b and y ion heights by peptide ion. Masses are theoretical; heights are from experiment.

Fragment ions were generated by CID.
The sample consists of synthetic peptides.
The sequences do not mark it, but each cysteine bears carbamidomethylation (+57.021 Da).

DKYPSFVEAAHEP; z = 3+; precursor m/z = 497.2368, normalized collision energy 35
- {204.100, 1} = b3^2+
- {227.108, 6} = y4^2+
- {244.129, 7} = b2
- {245.113, 6} = y2
- {262.627, 7} = y5^2+
- {296.142, 2} = b5^2+
- {327.148, 13} = y6^2+
- {369.676, 7} = b6^2+
- {376.682, 34} = y7^2+
- {382.172, 49} = y3
- {407.193, 7} = b3
- {419.211, 100} = b7^2+
- {450.217, 14} = y8^2+
- {453.209, 70} = y4
- {483.732, 76} = b8^2+
- {504.245, 3} = b4
- {519.251, 72} = b9^2+
- {524.246, 59} = y5
- {542.259, 11} = y10^2+
- {554.769, 13} = b10^2+
- {591.277, 9} = b5
- {623.299, 40} = b11^2+
- {623.791, 40} = y11^2+
- {653.289, 79} = y6
- {687.820, 82} = b12^2+
- {687.838, 82} = y12^2+
- {738.346, 35} = b6
- {752.357, 8} = y7
- {837.414, 16} = b7
- {899.426, 1} = y8
- {966.457, 2} = b8
- {986.458, 1} = y9
- {1037.494, 1} = b9

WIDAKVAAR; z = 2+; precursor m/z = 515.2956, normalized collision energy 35
- {175.119, 9} = y1
- {246.156, 4} = y2
- {300.171, 13} = b2
- {308.200, 7} = y6^2+
- {317.193, 15} = y3
- {357.203, 3} = b6^2+
- {365.714, 34} = y7^2+
- {392.721, 1} = b7^2+
- {415.198, 13} = b3
- {416.262, 39} = y4
- {422.256, 38} = y8^2+
- {428.240, 3} = b8^2+
- {486.235, 9} = b4
- {544.357, 20} = y5
- {614.330, 3} = b5
- {615.394, 30} = y6
- {713.398, 6} = b6
- {730.421, 100} = y7
- {784.435, 13} = b7
- {843.505, 6} = y8
- {855.472, 5} = b8

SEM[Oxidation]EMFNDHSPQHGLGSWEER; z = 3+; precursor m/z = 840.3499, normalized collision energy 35
- {304.162, 22} = y2
- {310.145, 2} = y4^2+
- {364.117, 7} = b3
- {382.172, 1} = y6^2+
- {433.204, 3} = y3
- {467.225, 4} = y8^2+
- {493.160, 15} = b4
- {535.754, 29} = y9^2+
- {569.202, 4} = b9^2+
- {619.283, 6} = y4
- {624.200, 9} = b5
- {648.310, 33} = y11^2+
- {661.245, 5} = b11^2+
- {691.826, 51} = y12^2+
- {706.315, 56} = y5
- {760.355, 52} = y13^2+
- {763.337, 61} = y6
- {771.269, 15} = b6
- {793.804, 21} = b13^2+
- {817.869, 27} = y14^2+
- {822.314, 85} = b14^2+
- {874.890, 49} = y15^2+
- {876.421, 29} = y7
- {878.856, 29} = b15^2+
- {885.312, 2} = b7
- {907.367, 18} = b16^2+
- {933.442, 72} = y8
- {948.425, 100} = y16^2+
- {950.883, 9} = b17^2+
- {1000.339, 6} = b8
- {1070.501, 27} = y9
- {1078.466, 60} = y18^2+
- {1108.444, 96} = b19^2+
- {1137.398, 16} = b9
- {1151.984, 43} = y19^2+
- {1172.965, 20} = b20^2+
- {1198.560, 2} = y10
- {1216.505, 3} = y20^2+
- {1224.430, 15} = b10
- {1295.613, 12} = y11
- {1321.482, 1} = b11
- {1382.645, 9} = y12
- {1449.541, 9} = b12
- {1519.704, 2} = y13
- {1586.600, 1} = b13
- {1634.731, 1} = y14
- {1756.705, 1} = b15

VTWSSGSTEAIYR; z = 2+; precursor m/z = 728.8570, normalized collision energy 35
- {338.182, 32} = y2
- {376.701, 1} = y6^2+
- {387.203, 2} = b3
- {420.217, 1} = y7^2+
- {451.266, 14} = y3
- {474.235, 8} = b4
- {492.243, 1} = y9^2+
- {522.303, 18} = y4
- {535.759, 1} = y10^2+
- {561.267, 4} = b5
- {618.288, 6} = b6
- {628.799, 100} = y11^2+
- {651.346, 16} = y5
- {679.323, 10} = y12^2+
- {705.320, 4} = b7
- {752.394, 17} = y6
- {806.368, 4} = b8
- {839.426, 20} = y7
- {896.447, 57} = y8
- {935.411, 6} = b9
- {983.479, 40} = y9
- {1006.448, 7} = b10
- {1070.511, 37} = y10
- {1119.532, 17} = b11
- {1256.591, 11} = y11
- {1282.595, 5} = b12
- {1357.638, 1} = y12

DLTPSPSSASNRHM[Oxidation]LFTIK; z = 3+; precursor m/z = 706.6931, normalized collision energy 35
- {229.118, 2} = b2
- {260.197, 1} = y2
- {311.202, 1} = y5^2+
- {330.166, 8} = b3
- {361.245, 1} = y3
- {427.219, 1} = b4
- {453.249, 1} = y7^2+
- {508.313, 1} = y4
- {514.251, 1} = b5
- {588.321, 1} = y9^2+
- {607.294, 1} = b12^2+
- {611.304, 1} = b6
- {621.397, 1} = y5
- {667.356, 1} = y11^2+
- {698.336, 3} = b7
- {749.341, 1} = b14^2+
- {754.388, 1} = y13^2+
- {768.432, 1} = y6
- {785.368, 1} = b8
- {805.883, 1} = b15^2+
- {846.430, 4} = y15^2+
- {856.405, 1} = b9
- {879.417, 1} = b16^2+
- {894.957, 100} = y16^2+
- {905.491, 1} = y7
- {929.941, 1} = b17^2+
- {943.437, 1} = b10
- {986.483, 1} = b18^2+
- {1002.023, 1} = y18^2+
- {1061.592, 1} = y8
- {1213.581, 1} = b12
- {1333.704, 1} = y11
- {1350.640, 1} = b13

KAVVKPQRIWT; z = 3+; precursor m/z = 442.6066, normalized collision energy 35
- {200.139, 1} = b2
- {263.689, 1} = b5^2+
- {288.169, 1} = y4^2+
- {299.208, 1} = b3
- {306.145, 1} = y2
- {312.216, 1} = b6^2+
- {352.198, 1} = y5^2+
- {376.245, 1} = b7^2+
- {398.276, 1} = b4
- {400.724, 7} = y6^2+
- {419.229, 1} = y3
- {454.295, 1} = b8^2+
- {464.772, 4} = y7^2+
- {510.837, 1} = b9^2+
- {514.306, 3} = y8^2+
- {526.371, 1} = b5
- {575.330, 1} = y4
- {599.359, 100} = y10^2+
- {603.877, 1} = b10^2+
- {623.424, 1} = b6
- {703.389, 1} = y5
- {751.482, 1} = b7
- {800.441, 8} = y6
- {907.584, 1} = b8
- {928.536, 1} = y7
- {1020.668, 1} = b9
- {1027.605, 1} = y8

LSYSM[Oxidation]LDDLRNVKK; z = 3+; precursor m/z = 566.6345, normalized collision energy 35
- {187.642, 1} = y3^2+
- {201.123, 7} = b2
- {275.208, 1} = y2
- {322.714, 1} = y5^2+
- {364.187, 1} = b3
- {374.276, 1} = y3
- {379.256, 20} = y6^2+
- {436.769, 7} = y7^2+
- {451.219, 1} = b4
- {488.319, 1} = y4
- {494.283, 12} = y8^2+
- {550.825, 6} = y9^2+
- {598.254, 1} = b5
- {605.792, 1} = b10^2+
- {624.342, 7} = y10^2+
- {644.420, 1} = y5
- {662.814, 1} = b11^2+
- {667.858, 31} = y11^2+
- {711.338, 1} = b6
- {712.348, 3} = b12^2+
- {749.390, 100} = y12^2+
- {757.504, 2} = y6
- {776.395, 7} = b13^2+
- {792.906, 49} = y13^2+
- {826.365, 2} = b7
- {872.531, 1} = y7
- {941.392, 6} = b8
- {987.558, 1} = y8
- {1054.476, 1} = b9
- {1100.642, 1} = y9
- {1210.577, 1} = b10
- {1324.620, 1} = b11
- {1334.710, 1} = y11
- {1423.689, 1} = b12

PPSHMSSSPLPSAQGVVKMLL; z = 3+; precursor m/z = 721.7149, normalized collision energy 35
- {245.186, 5} = y2
- {275.626, 1} = b5^2+
- {282.145, 1} = b3
- {302.199, 1} = y5^2+
- {319.142, 1} = b6^2+
- {376.226, 2} = y3
- {380.243, 1} = y7^2+
- {406.174, 1} = b8^2+
- {419.204, 1} = b4
- {444.273, 2} = y8^2+
- {454.700, 2} = b9^2+
- {479.791, 1} = y9^2+
- {504.321, 8} = y4
- {511.242, 13} = b10^2+
- {523.307, 1} = y10^2+
- {550.244, 1} = b5
- {559.769, 3} = b11^2+
- {571.834, 30} = y11^2+
- {603.285, 12} = b12^2+
- {603.390, 12} = y5
- {628.376, 4} = y12^2+
- {637.276, 2} = b6
- {638.803, 8} = b13^2+
- {702.458, 18} = y6
- {702.832, 18} = b14^2+
- {724.308, 1} = b7
- {731.343, 4} = b15^2+
- {759.480, 12} = y7
- {763.934, 1} = y15^2+
- {780.877, 17} = b16^2+
- {807.450, 1} = y16^2+
- {811.340, 4} = b8
- {830.412, 32} = b17^2+
- {887.538, 4} = y8
- {894.459, 32} = b18^2+
- {908.393, 1} = b9
- {941.500, 1} = y18^2+
- {958.575, 2} = y9
- {959.979, 100} = b19^2+
- {985.016, 1} = y19^2+
- {1021.477, 19} = b10
- {1033.542, 1} = y20^2+
- {1045.607, 2} = y10
- {1118.530, 1} = b11
- {1142.660, 5} = y11
- {1205.562, 1} = b12
- {1255.744, 1} = y12
- {1276.599, 1} = b13
- {1352.797, 1} = y13
- {1439.829, 1} = y14
- {1560.748, 1} = b16

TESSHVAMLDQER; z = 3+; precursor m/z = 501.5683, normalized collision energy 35
- {175.119, 1} = y1
- {231.098, 11} = b2
- {271.614, 1} = b5^2+
- {274.127, 2} = y4^2+
- {304.162, 2} = y2
- {318.130, 1} = b3
- {321.148, 3} = b6^2+
- {330.669, 4} = y5^2+
- {356.667, 5} = b7^2+
- {396.189, 4} = y6^2+
- {405.162, 1} = b4
- {422.187, 4} = b8^2+
- {431.708, 1} = y7^2+
- {432.220, 6} = y3
- {478.729, 5} = b9^2+
- {481.242, 3} = y8^2+
- {536.242, 4} = b10^2+
- {542.221, 3} = b5
- {547.247, 22} = y4
- {549.772, 3} = y9^2+
- {593.288, 3} = y10^2+
- {600.272, 1} = b11^2+
- {636.804, 100} = y11^2+
- {641.289, 1} = b6
- {660.331, 13} = y5
- {664.793, 1} = b12^2+
- {701.325, 6} = y12^2+
- {712.326, 4} = b7
- {791.372, 7} = y6
- {843.367, 6} = b8
- {862.409, 5} = y7
- {956.451, 1} = b9
- {961.477, 1} = y8
- {1071.478, 1} = b10
- {1098.536, 1} = y9

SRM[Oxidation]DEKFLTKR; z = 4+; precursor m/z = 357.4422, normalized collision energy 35
- {101.743, 1} = y2^3+
- {152.111, 1} = y2^2+
- {173.120, 1} = y4^3+
- {175.119, 8} = y1
- {196.092, 1} = b3^2+
- {202.634, 5} = y3^2+
- {222.143, 1} = y5^3+
- {244.140, 3} = b2
- {253.605, 1} = b4^2+
- {255.118, 1} = b6^3+
- {259.176, 10} = y4^2+
- {264.841, 3} = y6^3+
- {303.214, 13} = y2
- {304.141, 3} = b7^3+
- {307.855, 70} = y7^3+
- {318.126, 2} = b5^2+
- {332.711, 18} = y5^2+
- {341.836, 100} = b8^3+
- {346.198, 5} = y8^3+
- {375.518, 1} = b9^3+
- {382.174, 1} = b6^2+
- {391.176, 2} = b3
- {395.210, 1} = y9^3+
- {396.758, 8} = y6^2+
- {404.262, 14} = y3
- {418.217, 2} = b10^3+
- {447.243, 6} = y10^3+
- {455.708, 7} = b7^2+
- {461.279, 3} = y7^2+
- {506.203, 58} = b4
- {512.250, 6} = b8^2+
- {517.346, 1} = y4
- {518.793, 2} = y8^2+
- {562.774, 1} = b9^2+
- {592.311, 1} = y9^2+
- {635.245, 2} = b5
- {664.414, 2} = y5
- {763.340, 1} = b6
- {910.409, 1} = b7

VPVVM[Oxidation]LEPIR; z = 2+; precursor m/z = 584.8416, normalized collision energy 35
- {175.119, 1} = y1
- {197.128, 6} = b2
- {288.203, 1} = y2
- {296.197, 10} = b3
- {385.256, 24} = y3
- {387.713, 1} = y6^2+
- {395.265, 6} = b4
- {437.247, 3} = y7^2+
- {486.781, 2} = y8^2+
- {514.298, 14} = y4
- {535.307, 100} = y9^2+
- {542.301, 5} = b5
- {627.382, 16} = y5
- {655.385, 5} = b6
- {774.418, 26} = y6
- {784.427, 14} = b7
- {873.486, 29} = y7
- {881.480, 1} = b8
- {972.555, 16} = y8
- {994.564, 4} = b9
- {1069.607, 2} = y9

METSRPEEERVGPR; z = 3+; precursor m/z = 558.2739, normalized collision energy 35
- {175.119, 3} = y1
- {214.634, 1} = y4^2+
- {261.090, 5} = b2
- {272.172, 2} = y2
- {292.685, 23} = y5^2+
- {303.139, 1} = b5^2+
- {329.193, 9} = y3
- {357.206, 100} = y6^2+
- {362.138, 1} = b3
- {416.187, 1} = b7^2+
- {421.728, 22} = y7^2+
- {428.262, 12} = y4
- {449.170, 1} = b4
- {480.708, 1} = b8^2+
- {486.249, 2} = y8^2+
- {534.775, 20} = y9^2+
- {584.363, 1} = y5
- {605.271, 5} = b5
- {612.826, 1} = y10^2+
- {623.280, 8} = b10^2+
- {656.342, 7} = y11^2+
- {672.814, 1} = b11^2+
- {701.325, 3} = b12^2+
- {702.324, 1} = b6
- {706.866, 13} = y12^2+
- {713.405, 1} = y6
- {749.851, 6} = b13^2+
- {771.387, 3} = y13^2+
- {831.367, 12} = b7
- {842.448, 1} = y7
- {960.409, 37} = b8
- {971.490, 1} = y8
- {1068.543, 1} = y9
- {1089.452, 4} = b9

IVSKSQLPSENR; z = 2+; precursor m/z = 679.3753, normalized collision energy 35
- {213.160, 3} = b2
- {289.162, 10} = y2
- {300.192, 4} = b3
- {322.192, 1} = b6^2+
- {358.190, 1} = y6^2+
- {418.204, 2} = y3
- {422.220, 2} = y7^2+
- {427.261, 2} = b8^2+
- {428.287, 7} = b4
- {505.237, 5} = y4
- {515.319, 9} = b5
- {529.783, 21} = y9^2+
- {535.298, 1} = b10^2+
- {573.299, 92} = y10^2+
- {592.320, 1} = b11^2+
- {602.289, 100} = y5
- {622.833, 14} = y11^2+
- {643.377, 13} = b6
- {715.373, 34} = y6
- {756.461, 43} = b7
- {843.432, 23} = y7
- {853.514, 14} = b8
- {930.464, 90} = y8
- {940.546, 2} = b9
- {1058.559, 4} = y9
- {1069.589, 11} = b10
- {1145.591, 20} = y10
- {1183.632, 3} = b11
- {1244.659, 1} = y11